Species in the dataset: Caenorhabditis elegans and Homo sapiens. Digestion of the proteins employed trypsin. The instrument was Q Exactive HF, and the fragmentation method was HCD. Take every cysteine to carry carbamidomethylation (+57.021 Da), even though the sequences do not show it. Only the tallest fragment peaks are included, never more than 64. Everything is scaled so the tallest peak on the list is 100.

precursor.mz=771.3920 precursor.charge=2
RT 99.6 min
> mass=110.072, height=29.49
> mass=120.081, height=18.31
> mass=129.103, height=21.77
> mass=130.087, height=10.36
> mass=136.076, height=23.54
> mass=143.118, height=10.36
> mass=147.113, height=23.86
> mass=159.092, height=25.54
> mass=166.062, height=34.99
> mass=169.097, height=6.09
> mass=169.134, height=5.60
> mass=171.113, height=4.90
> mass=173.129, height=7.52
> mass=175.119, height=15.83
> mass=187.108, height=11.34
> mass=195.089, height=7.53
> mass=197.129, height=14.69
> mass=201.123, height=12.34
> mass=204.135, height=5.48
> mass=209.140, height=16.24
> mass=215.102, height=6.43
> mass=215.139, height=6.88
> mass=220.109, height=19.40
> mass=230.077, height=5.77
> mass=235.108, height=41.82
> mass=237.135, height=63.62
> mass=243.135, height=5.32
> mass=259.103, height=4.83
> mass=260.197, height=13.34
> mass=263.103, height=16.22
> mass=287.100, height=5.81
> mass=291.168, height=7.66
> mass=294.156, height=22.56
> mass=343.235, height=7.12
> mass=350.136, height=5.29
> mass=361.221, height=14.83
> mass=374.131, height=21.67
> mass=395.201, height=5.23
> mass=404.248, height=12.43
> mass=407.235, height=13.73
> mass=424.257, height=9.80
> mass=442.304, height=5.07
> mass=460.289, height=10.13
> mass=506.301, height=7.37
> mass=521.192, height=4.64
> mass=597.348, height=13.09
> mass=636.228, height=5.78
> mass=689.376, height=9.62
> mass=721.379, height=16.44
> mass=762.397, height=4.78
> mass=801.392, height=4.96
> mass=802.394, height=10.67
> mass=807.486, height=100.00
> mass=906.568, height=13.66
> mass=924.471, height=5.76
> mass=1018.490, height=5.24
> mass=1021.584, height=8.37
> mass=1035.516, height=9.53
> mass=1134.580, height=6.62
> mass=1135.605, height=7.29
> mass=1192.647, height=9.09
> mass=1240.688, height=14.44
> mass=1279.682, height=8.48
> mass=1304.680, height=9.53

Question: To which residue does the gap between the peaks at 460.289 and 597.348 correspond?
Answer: The residue matching the gap of 137.059 is histidine (H), residue mass 137.059.

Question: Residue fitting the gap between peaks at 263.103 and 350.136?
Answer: A difference of 87.033 is observed; it matches serine (S), residue mass 87.032.

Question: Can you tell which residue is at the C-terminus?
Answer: Arginine, written R.

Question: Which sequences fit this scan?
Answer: DFSGNDVPLHVSVR
Match probability: 0.99
Other candidates: n/a

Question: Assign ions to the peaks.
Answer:
* 807.486 = y7
* 235.108 = a2
* 110.072 = immonium H
* 374.131 = int(SGND)
* 120.081 = immonium F
* 263.103 = b2
* 175.119 = y1
* 361.221 = y3
* 597.348 = y5
* 404.248 = y7^2+
* 460.289 = y4
* 1192.647 = y11
* 1279.682 = y12
* 1021.584 = y9
* 287.100 = int(GND)
* 636.228 = b6
* 350.136 = b3
* 259.103 = int(SGN)